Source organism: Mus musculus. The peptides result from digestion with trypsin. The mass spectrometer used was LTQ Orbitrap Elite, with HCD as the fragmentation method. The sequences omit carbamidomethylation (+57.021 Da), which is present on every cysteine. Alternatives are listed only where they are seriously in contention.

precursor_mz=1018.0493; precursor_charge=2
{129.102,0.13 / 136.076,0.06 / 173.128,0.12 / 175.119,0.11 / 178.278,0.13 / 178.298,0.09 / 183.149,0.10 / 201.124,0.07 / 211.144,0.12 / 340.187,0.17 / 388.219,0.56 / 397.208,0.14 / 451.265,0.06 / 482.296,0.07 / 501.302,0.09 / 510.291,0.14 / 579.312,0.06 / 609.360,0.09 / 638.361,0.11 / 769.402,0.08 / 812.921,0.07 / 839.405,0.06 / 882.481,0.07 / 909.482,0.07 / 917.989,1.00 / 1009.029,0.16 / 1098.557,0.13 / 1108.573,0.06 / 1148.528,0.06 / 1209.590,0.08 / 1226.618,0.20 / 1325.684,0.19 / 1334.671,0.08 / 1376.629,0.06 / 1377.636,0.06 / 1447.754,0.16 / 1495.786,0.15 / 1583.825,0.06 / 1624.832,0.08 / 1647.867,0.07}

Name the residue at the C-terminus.
K, lysine.

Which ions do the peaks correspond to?
388.219 [y4]; 501.302 [y5]; 638.361 [y6]; 769.402 [y7]; 882.481 [y8]; 1098.557 [y10]; 1226.618 [y11]; 1325.684 [y12]; 1495.786 [y14]; 1624.832 [y15]; 812.921 [y15(2+)]; 917.989 [y17(2+)]; 201.124 [b2]; 1647.867 [b15]; 129.102 [y1-H2O]; 1209.590 [y11-NH3]; 909.482 [y17-NH3(2+)]; 579.312 [b6-H2O]; 173.128 [a2]; 183.149 [int. IP-CO]; 211.144 [int. IP]; 340.187 [int. PLE]; 397.208 [int. PLEG]; 510.291 [int. PLEGL]; 609.360 [int. PLEGLV]

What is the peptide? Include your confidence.
SIPLEGLVQSELMHLPSGK
Chance of being right: 99%

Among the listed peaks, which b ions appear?
b2 and b15.